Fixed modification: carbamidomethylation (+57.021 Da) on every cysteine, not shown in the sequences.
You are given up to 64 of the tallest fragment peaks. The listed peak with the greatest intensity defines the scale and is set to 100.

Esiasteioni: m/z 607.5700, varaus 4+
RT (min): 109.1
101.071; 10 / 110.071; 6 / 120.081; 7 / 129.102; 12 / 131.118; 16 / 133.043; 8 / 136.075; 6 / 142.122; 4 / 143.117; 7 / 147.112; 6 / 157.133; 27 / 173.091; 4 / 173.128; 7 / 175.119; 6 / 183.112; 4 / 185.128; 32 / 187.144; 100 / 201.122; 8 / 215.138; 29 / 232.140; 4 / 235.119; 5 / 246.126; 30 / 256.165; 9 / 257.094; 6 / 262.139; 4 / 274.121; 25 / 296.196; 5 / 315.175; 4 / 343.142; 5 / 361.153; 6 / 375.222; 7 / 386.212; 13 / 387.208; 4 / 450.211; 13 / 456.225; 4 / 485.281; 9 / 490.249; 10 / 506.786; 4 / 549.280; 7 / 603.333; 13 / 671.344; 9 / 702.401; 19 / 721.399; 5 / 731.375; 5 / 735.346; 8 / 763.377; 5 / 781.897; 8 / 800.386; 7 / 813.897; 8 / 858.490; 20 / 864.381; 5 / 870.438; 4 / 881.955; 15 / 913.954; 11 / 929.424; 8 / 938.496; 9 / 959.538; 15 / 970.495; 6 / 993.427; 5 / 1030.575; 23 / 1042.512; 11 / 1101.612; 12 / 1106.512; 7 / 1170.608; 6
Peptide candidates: {"TLLCLSLTGPHKLEEGEVAM[+15.9949]GR": "fairly high"}
Modifications: oxidation on M20
Monoisotopic mass: 2426.2298 Da
Precursor mass error: +8.7 ppm
Explained intensity: 50%
Backbone bonds with an ion: 15 of 21
From protein: Protein RRP5 homolog (PDCD11, Q14690)
Position in protein: 1215-1236
Order taken from the database: T1-L2, L3-C4, P10-K12, G16-E17, A19-M20
Assigned peaks: y1 +R = 175.119; y2 +G = 232.140; y4 +AM[+15.9949] = 450.211; y5 +V = 549.280; y7 +GE = 735.346; y8 +E = 864.381; y9 +E = 993.427; y10 +L = 1106.512; y13^3+ +PHK = 490.249; y14^2+ +G = 763.377; y15^2+ +T = 813.897; y16^2+ +L = 870.438; y17^2+ +S = 913.954; y18^2+ +L = 970.495; b2 +TL = 215.138; y3-64 = 315.175; y4-64 = 386.212; y5-64 = 485.281; y7-64 = 671.344; y8-64 = 800.386; y9-64 = 929.424; y10-64 = 1042.512; y11-64 = 1170.608; y14-64^2+ = 731.375; y15-64^2+ = 781.897; y17-64^2+ = 881.955; y18-64^2+ = 938.496; a2 = 187.144; internal-CLS-18 = 343.142; internal-CLS = 361.153; imm. H = 110.071; imm. C(cam) = 133.043
Probably co-isolated: IAATGVVLDLDK (2+), giving y1 = 147.112; b2 = 185.128; b3 = 256.165; y2 = 262.139; y3 = 375.222; y5 = 603.333; y6 = 702.401; y8 = 858.490; y9 = 959.538; y10 = 1030.575; y11 = 1101.612

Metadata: Sample source (organism): Homo sapiens. Recorded for this sample: strain: HUVEC (primary human umbilical vein endothelial cells); material: endothelial cells; treatment: interleukin 1-beta; extract: nuclear protein fraction; method: label-free DDA, Q Exactive. Enzyme used for proteolysis: trypsin. Fragmentation was done with HCD.